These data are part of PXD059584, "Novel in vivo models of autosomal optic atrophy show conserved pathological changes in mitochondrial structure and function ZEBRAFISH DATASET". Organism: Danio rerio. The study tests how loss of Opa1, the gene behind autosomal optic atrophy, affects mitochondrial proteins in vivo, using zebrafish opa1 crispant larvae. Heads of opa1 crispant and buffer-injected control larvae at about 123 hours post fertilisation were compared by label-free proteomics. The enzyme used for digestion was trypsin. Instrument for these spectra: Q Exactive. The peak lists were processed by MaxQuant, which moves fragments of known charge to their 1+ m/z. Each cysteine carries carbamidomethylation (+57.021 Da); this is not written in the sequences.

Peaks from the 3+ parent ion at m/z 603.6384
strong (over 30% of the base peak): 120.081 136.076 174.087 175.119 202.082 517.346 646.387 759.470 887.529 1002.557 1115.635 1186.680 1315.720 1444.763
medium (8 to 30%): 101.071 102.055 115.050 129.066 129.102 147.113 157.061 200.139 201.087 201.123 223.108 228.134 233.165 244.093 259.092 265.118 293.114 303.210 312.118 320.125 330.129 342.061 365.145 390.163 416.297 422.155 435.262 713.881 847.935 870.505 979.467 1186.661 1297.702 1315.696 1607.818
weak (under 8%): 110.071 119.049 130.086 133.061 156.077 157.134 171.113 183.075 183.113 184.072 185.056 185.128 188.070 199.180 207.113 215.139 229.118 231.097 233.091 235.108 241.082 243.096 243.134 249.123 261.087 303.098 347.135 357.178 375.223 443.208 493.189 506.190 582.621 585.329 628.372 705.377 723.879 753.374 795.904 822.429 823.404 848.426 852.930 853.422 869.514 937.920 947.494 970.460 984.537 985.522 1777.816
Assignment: NSYEEALDQLETLKR
Reliability: 50%
Other contenders: NSYEEALDQLETIKR - 50%
The sequence fits with Ile and with Leu.
Fragment annotation (best match): 175.119 = y1, 303.210 = y2, 416.297 = y3, 517.346 = y4, 646.387 = y5, 759.470 = y6, 887.529 = y7, 1002.557 = y8, 1115.635 = y9, 1186.680 = y10, 1315.720 = y11, 1444.763 = y12, 1607.818 = y13, 847.935 = y14²⁺, 202.082 = b2, 365.145 = b3, 200.139 = y3-NH3²⁺, 628.372 = y5-H2O, 869.514 = y7-H2O, 870.505 = y7-NH3, 435.262 = y7-H2O²⁺, 984.537 = y8-H2O, 985.522 = y8-NH3, 585.329 = y10-NH3²⁺, 1297.702 = y11-H2O, 713.881 = y12-H2O²⁺, 795.904 = y13-NH3²⁺, 184.072 = b2-H2O, 185.056 = b2-NH3, 347.135 = b3-H2O, 174.087 = a2, 157.134 = int AL-CO, 183.075 = int EA-H2O, 185.128 = int AL, 201.087 = int EA, 201.123 = int LD-CO, 215.139 = int TL, 229.118 = int LD, 231.097 = int ET, 241.082 = int EE-H2O, 243.134 = int LE, 244.093 = int DQ, 259.092 = int EE, 265.118 = int YE-CO, 293.114 = int YE, 312.118 = int EEA-H2O, 330.129 = int EEA, 357.178 = int LDQ, 422.155 = int YEE, 493.189 = int YEEA, 101.071 = immonium Q, 102.055 = immonium E, 136.076 = immonium Y